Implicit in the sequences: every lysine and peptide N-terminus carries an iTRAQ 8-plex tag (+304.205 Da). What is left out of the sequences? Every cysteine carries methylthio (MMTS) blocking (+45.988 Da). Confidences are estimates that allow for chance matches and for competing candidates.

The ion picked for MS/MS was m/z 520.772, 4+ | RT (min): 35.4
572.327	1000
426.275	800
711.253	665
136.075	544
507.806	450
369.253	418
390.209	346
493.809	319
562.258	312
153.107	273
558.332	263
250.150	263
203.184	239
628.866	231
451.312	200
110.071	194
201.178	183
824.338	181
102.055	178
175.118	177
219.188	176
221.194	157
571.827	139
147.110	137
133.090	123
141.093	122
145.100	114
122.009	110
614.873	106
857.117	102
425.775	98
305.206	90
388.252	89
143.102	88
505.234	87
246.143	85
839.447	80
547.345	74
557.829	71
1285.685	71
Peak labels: 102.06 -> imm. E, 136.08 -> imm. Y, 175.12 -> y1, 369.25 -> b1++, 390.21 -> y3, 426.28 -> b2++, 505.23 -> y4, 507.81 -> b3++, 562.26 -> y5, 572.33 -> b4++, 628.87 -> b5++, 711.25 -> y6, 824.34 -> y7
Possible sequences: {"KNYELLCGDNTR": "99%"}
Mods: only the fixed ones | Molecular formula: C74[13C]14H146N24[15N]2O27S2 | Calculated monoisotopic mass: 2079.0703 Da | Matched intensity: 58% | Residues whose order the peaks leave open: N10-T11

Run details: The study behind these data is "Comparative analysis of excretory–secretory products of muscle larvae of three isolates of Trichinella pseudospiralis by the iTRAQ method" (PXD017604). The sample analysed here came from Trichinella pseudospiralis. Sample conditions: material: excretory-secretory products of muscle larvae; time: muscle larva stage; isolates mixed: USA, Australia, Russia (2 channels each). The proteins had been digested by trypsin. The experiment used Q Exactive as its mass spectrometer.